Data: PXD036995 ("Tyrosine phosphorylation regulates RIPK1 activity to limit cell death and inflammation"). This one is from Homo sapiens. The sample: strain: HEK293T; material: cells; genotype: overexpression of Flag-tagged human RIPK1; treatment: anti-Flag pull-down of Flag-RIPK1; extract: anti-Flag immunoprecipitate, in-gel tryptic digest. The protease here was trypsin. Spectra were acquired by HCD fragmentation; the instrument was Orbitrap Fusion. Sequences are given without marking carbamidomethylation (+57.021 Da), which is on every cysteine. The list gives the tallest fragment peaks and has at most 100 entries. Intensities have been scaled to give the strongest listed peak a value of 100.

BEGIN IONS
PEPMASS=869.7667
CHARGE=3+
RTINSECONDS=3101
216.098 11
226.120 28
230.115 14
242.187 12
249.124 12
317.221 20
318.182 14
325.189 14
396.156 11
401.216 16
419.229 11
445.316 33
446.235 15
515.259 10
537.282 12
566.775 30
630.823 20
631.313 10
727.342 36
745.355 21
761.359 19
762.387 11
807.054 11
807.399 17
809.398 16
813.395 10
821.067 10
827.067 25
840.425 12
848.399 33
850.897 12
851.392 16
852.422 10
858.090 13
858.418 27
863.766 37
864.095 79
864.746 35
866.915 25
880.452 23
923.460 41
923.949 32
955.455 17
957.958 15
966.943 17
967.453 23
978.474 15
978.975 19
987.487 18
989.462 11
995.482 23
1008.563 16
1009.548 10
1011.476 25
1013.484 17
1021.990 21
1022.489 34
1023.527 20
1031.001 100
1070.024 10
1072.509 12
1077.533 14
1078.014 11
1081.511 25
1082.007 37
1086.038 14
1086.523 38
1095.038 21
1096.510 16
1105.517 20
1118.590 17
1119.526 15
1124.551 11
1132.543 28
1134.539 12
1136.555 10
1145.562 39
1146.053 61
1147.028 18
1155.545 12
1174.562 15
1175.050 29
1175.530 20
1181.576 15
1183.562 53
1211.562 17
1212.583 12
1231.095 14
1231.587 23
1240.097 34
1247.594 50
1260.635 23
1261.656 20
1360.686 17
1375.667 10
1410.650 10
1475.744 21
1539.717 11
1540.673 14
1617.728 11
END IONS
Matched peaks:
* 317.221 = y3 +GLK
* 880.452 = y7
* 995.482 = y8 +D
* 1132.543 = y9 +H
* 566.775 = y9++
* 745.355 = y12++ +EID
* 966.943 = y16++
* 1081.511 = y18++ +TQ
* 1183.562 = y20++ +GF
* 1240.097 = y21++ +L
* 827.067 = y21+++
* 242.187 = b2 +KL
* 1118.590 = b10
* 1475.744 = b13 +EID
* 1146.053 = b19++
* 1174.562 = b20++ +G
* 1231.095 = b21++ +L
* 850.897 = y14-NH3++
* 957.958 = y16-H2O++
* 1021.990 = y17-H2O++
* 1072.509 = y18-H2O++
* 1175.050 = y20-NH3++
* 1231.587 = y21-NH3++
* 863.766 = precursor-H2O+++
* 864.095 = precursor-NH3+++
* 318.182 = internal-LGF
* 419.229 = internal-LGFT
* 851.392 = y14-NH3++ M+1
* 967.453 = y16++ M+1
* 1022.489 = y17-H2O++ M+1
* 1082.007 = y18++ M+1
Likeliest peptide: KLGFTQSQIDEIDHDYERDGLK [almost certain, 99%]
PTMs: none
Calculated mass: 2606.2613 Da
Intensity explained: 38%
Bond coverage: 11 of 21
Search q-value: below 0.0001
Protein match: Receptor-interacting serine/threonine-protein kinase 1 (RIPK1, Q13546)
Protein positions: 604-625
Taxon: Homo sapiens
Measured neutral mass: 2606.278 Da
Residues whose order the peaks leave open: G3-F4, T5-Q6, S7-D10, E11-D13, Y16-D19